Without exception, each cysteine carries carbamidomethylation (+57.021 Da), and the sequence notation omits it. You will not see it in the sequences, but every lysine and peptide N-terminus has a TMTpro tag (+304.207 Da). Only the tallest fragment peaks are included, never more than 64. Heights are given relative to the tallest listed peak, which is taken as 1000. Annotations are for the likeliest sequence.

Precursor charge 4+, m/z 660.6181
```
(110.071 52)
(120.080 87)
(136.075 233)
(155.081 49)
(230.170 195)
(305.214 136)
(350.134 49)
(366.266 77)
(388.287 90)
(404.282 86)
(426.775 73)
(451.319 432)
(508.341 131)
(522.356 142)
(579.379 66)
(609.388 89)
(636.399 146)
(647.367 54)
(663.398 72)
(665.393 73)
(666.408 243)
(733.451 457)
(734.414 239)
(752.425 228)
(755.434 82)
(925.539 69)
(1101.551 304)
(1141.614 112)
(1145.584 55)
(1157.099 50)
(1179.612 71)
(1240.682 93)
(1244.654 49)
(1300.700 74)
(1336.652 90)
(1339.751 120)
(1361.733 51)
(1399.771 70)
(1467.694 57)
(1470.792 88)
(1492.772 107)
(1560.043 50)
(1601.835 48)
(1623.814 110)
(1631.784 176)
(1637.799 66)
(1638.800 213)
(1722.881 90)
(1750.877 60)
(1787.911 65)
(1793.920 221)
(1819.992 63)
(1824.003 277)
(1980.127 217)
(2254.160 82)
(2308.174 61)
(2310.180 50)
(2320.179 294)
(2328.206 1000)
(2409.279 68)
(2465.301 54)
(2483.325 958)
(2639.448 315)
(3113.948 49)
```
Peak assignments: no assignments
Top candidate: unidentified
Precursor neutral mass: 2638.443 Da

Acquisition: Taxonomy: Mus musculus. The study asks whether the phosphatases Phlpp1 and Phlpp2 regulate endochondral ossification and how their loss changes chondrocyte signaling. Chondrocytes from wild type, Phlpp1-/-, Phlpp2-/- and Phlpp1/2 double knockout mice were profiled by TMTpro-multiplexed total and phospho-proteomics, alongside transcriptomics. Sample conditions: material: chondrocytes; extract: total protein (unenriched); fraction: 03. The proteins were cleaved with trypsin. Acquired on Orbitrap Fusion Lumos.